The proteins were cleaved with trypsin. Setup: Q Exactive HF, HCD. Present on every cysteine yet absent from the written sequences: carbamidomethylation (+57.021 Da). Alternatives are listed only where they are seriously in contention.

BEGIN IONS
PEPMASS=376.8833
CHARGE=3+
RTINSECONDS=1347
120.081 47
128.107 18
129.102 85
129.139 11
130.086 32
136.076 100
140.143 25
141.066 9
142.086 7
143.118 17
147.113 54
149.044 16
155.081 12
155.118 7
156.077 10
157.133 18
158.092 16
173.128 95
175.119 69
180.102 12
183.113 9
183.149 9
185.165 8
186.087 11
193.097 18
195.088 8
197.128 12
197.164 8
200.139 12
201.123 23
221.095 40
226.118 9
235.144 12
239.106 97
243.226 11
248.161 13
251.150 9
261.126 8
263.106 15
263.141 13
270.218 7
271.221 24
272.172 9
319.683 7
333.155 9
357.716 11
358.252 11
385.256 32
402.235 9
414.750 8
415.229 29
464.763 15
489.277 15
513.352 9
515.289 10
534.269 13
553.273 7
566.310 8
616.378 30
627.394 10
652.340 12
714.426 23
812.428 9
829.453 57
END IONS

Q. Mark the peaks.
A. 175.119: y(1) +R; 385.256: y(3) +PI; 513.352: y(4) +K; 627.394: y(5) +N; 714.426: y(6) +S; 357.716: y(6)²⁺; 829.453: y(7) +D; 415.229: y(7)²⁺; 464.763: y(8)²⁺ +V; 515.289: y(9)²⁺ +T; 201.123: b(2) +VT; 158.092: y(1)-NH3; 812.428: y(7)-NH3; 183.113: b(2)-H2O; 173.128: a(2)

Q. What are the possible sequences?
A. VTVDSNKPIR (99%)